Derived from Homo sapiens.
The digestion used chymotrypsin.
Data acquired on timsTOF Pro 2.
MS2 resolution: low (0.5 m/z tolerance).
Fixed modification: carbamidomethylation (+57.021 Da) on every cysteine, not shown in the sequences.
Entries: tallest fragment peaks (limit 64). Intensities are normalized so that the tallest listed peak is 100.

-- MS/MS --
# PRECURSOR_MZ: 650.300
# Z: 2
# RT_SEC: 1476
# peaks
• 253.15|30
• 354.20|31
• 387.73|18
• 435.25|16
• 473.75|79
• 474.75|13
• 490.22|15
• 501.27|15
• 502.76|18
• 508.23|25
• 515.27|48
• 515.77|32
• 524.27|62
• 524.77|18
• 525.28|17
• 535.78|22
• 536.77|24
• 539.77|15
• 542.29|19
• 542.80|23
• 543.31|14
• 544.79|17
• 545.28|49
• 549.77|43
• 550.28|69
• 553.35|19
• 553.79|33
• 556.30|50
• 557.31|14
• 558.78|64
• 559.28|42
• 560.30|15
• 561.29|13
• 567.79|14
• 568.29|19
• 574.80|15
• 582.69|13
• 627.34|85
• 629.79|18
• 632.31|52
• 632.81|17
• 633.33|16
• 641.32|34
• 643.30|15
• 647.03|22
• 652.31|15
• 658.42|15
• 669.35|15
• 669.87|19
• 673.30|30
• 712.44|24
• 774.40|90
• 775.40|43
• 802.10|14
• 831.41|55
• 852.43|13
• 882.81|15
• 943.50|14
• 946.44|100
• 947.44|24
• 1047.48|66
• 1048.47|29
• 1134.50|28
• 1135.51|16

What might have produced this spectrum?
VGRAGDAFGDTSF (99%)

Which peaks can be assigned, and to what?
946.44	b10+
774.40	b8+
627.34	b7+
473.75	b10++
1047.48	b11+
524.27	b11++
831.41	b9+
556.30	b6+
775.40	b8+ M+1
641.32	parent-H2O++
354.20	y3+
253.15	y2+
673.30	y6+
1048.47	b11+ M+1
1134.50	b12+
508.23	y5-H2O+
947.44	b10+ M+1
1135.51	b12+ M+1
557.31	b6+ M+1

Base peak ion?
Ion b10+ is the peak at m/z 946.44: the first 10 residues (VGRAGDAFGD), charge 1+.

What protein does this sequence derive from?
Cdc42 effector protein 4 (CDC42EP4, Q9H3Q1), residues 40 to 52.

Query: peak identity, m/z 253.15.
That peak, m/z 253.15, is y2+: the last 2 residues (SF), charge 1+.

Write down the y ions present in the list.
y2, y3 and y6.